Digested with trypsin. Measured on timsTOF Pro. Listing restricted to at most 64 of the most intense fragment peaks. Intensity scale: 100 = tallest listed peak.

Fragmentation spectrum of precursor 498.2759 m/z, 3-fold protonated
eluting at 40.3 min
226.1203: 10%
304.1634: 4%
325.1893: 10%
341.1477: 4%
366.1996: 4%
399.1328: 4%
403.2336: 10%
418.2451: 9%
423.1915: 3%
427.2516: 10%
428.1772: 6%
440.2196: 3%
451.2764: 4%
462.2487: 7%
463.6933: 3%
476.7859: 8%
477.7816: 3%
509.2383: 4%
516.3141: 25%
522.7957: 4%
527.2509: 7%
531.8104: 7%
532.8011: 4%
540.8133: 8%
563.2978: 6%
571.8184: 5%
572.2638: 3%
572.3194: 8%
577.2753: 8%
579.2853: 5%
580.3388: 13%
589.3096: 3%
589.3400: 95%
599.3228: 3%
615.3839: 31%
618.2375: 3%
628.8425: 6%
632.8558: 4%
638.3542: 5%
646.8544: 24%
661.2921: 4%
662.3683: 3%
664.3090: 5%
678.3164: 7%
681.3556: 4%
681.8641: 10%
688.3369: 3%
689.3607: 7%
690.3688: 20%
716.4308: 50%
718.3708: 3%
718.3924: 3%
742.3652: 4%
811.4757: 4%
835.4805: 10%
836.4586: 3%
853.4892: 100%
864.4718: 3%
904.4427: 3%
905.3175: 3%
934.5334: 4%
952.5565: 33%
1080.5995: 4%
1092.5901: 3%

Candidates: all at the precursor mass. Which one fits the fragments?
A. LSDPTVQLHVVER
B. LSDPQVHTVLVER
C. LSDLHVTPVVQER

(B)
b and y ions that find a matching peak: 7 for A, 13 for B and 5 for C.

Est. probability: 99%
Peaks accounted for:
226.1203,internal PQ
304.1634,y2
325.1893,internal PQV
341.1477,internal DPQ
403.2336,y3
418.2451,y7-H2O²⁺
427.2516,y7²⁺
428.1772,internal SDPQ
462.2487,internal PQVH
476.7859,y8²⁺
516.3141,y4
531.8104,y9-H2O²⁺
540.8133,y9²⁺
563.2978,internal PQVHT
580.3388,y10-H2O²⁺
589.3400,y10²⁺
615.3839,y5
646.8544,y11²⁺
662.3683,internal PQVHTV
681.3556,y12-H2O²⁺
681.8641,y12-NH3²⁺
690.3688,y12²⁺
716.4308,y6
835.4805,y7-H2O
836.4586,y7-NH3
853.4892,y7
952.5565,y8